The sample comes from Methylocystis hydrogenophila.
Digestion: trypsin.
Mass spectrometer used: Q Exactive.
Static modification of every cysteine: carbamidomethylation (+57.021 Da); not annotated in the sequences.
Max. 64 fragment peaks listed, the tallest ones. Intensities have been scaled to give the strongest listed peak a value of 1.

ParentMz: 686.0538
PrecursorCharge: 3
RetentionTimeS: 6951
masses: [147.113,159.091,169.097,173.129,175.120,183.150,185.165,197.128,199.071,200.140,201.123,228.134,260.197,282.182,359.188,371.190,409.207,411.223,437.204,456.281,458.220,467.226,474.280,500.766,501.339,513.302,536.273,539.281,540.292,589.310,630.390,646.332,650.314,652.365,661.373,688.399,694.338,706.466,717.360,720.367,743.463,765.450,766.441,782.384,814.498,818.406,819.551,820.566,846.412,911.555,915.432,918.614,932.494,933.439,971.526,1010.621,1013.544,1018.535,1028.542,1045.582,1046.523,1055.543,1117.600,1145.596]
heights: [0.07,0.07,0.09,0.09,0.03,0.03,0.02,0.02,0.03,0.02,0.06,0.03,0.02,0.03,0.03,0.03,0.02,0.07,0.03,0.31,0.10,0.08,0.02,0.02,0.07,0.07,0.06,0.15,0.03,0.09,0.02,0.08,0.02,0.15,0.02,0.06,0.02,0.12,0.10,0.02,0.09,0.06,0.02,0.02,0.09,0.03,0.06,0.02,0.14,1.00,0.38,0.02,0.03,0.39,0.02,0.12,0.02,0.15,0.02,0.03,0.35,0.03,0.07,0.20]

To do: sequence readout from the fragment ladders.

For the precursor at m/z 686.0538 in charge state 3+, the neutral mass is 2055.140 Da.

y series, reading in from the C-terminus, initial value water plus a proton (19.018):
y1 147.113: +128.095 = K
y2 260.197: +113.084 = L/I
y4 501.339: +241.142 = a gap consistent with L/I + Q
y5 630.390: +129.051 = E
y6 743.463: +113.073 = L/I
y7 814.498: +71.035 = A
y8 911.555: +97.057 = P
y9 1010.621: +99.066 = V
MH+ exceeds the last y ion by 1045.53, corresponding to a gap of unknown composition

b series | from N-terminus | start H+ (1.007):
b(n) 474.280: +473.273 = a gap of unknown composition
b(n) 589.310: +115.030 = D
b(n) 646.332: +57.022 = G
b(n) 717.360: +71.028 = A
b(n) 846.412: +129.052 = E
b(n) 933.439: +87.027 = S
b(n) 1046.523: +113.084 = L/I
b(n) 1145.596: +99.073 = V

Together the steps give <gap 473.273>DGAESLVPALE<gap 241.142>LK, with each open stretch written as its mass. Leu and Ile weigh the same, so both are written L.

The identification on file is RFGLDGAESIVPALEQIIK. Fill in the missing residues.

473.273: RFGL, 473.275 by calculation
241.142: QI, 241.143 by calculation
Total: 2055.136 Da calculated, 2055.140 Da from the precursor.

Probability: 0.99
Ion assignments: y1 at 147.113; y2 at 260.197; y4 at 501.339; y5 at 630.390; y6 at 743.463; y7 at 814.498; y8 at 911.555; y8^2 at 456.281; y9 at 1010.621; b4 at 474.280; b5 at 589.310; b6 at 646.332; b7 at 717.360; b7^2 at 359.188; b8 at 846.412; b9 at 933.439; b9^2 at 467.226; b10 at 1046.523; b11 at 1145.596; b9-H2O at 915.432; b9-H2O^2 at 458.220; a10 at 1018.535; a11 at 1117.600; int. PA at 169.097; int. SI-CO at 173.129; int. VP at 197.128; int. SI at 201.123; int. PAL at 282.182; int. LEQ at 371.190; int. PALE at 411.223; int. PALEQ at 539.281; int. PALEQI at 652.365